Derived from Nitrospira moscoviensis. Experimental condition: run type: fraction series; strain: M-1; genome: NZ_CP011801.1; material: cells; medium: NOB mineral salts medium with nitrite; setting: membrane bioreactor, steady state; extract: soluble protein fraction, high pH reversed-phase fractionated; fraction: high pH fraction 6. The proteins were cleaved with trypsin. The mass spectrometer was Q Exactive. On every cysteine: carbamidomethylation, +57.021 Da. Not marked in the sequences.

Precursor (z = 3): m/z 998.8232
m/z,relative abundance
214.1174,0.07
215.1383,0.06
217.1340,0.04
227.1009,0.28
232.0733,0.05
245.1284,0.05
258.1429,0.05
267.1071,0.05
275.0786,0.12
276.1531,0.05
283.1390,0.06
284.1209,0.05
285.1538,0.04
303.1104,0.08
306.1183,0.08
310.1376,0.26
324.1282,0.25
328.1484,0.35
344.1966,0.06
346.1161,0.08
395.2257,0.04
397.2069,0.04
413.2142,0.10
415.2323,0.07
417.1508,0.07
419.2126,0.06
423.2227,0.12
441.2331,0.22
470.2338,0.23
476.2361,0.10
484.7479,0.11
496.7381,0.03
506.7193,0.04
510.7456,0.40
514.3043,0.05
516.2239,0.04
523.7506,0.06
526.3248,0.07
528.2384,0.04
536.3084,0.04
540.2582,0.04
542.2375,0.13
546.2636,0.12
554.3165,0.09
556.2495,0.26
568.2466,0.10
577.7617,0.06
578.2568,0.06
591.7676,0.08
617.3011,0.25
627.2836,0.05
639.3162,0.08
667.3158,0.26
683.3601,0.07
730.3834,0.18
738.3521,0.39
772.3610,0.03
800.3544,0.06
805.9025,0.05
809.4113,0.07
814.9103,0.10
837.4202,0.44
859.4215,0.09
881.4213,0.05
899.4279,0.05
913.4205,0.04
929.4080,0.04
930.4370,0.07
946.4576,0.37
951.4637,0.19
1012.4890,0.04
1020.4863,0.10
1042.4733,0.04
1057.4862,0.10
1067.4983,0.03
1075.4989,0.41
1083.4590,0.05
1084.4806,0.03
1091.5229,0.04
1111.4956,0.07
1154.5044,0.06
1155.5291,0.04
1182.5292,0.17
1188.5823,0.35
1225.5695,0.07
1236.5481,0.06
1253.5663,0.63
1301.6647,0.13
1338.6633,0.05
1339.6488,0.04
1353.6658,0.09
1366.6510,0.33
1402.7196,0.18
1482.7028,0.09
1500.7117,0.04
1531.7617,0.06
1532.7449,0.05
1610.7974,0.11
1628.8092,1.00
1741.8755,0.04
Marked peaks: {"1628.8092": "y(14)", "1253.5663": "b(12)", "837.4202": "b(8)", "1075.4989": "y(9)", "738.3521": "b(7)", "946.4576": "y(8)", "1188.5823": "y(10)", "328.1484": "internal-PET", "1366.6510": "b(13)", "227.1009": "internal-PE", "310.1376": "internal-PET-H2O", "667.3158": "b(6)", "556.2495": "b(10)^2+", "617.3011": "y(5)", "324.1282": "b(3)", "470.2338": "y(4)", "441.2331": "internal-IPET", "951.4637": "b(9)", "730.3834": "y(6)", "1402.7196": "y(12)", "1182.5292": "b(11)", "1301.6647": "y(11)", "275.0786": "internal-NC", "1610.7974": "y(14)-H2O", "1057.4862": "y(9)-H2O", "568.2466": "b(5)", "413.2142": "y(3)", "476.2361": "b(9)^2+", "814.9103": "y(14)^2+", "859.4215": "y(7)", "554.3165": "internal-PETLI", "591.7676": "b(11)^2+", "306.1183": "b(3)-H2O", "346.1161": "internal-NCA", "639.3162": "a(6)", "303.1104": "internal-CAA", "415.2323": "internal-PFVA", "417.1508": "internal-NCAA", "214.1174": "internal-VN", "1111.4956": "b(10)", "1225.5695": "a(12)", "683.3601": "internal-PETLIE", "419.2126": "b(8)^2+", "344.1966": "internal-PFV", "1531.7617": "y(13)", "215.1383": "internal-TL", "1236.5481": "b(12)-NH3", "627.2836": "b(12)^2+", "267.1071": "internal-HE", "245.1284": "internal-PF", "276.1531": "y(2)", "805.9025": "y(14)-H2O^2+", "258.1429": "y(2)-H2O", "232.0733": "internal-CA", "1741.8755": "y(15)", "285.1538": "internal-AVN", "217.1340": "internal-PF-CO"}
Likeliest peptide: ADHPFVAVNCAAIPETLIESELFGHEK
Match confidence: firm
Precursor error: -3.9 ppm; Share of listed intensity explained: 77%; Cleavages seen: 22 of 26; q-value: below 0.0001; Taxon: Nitrospira moscoviensis; Order not shown by the fragments: A1-H3, P4-F5, E26-K27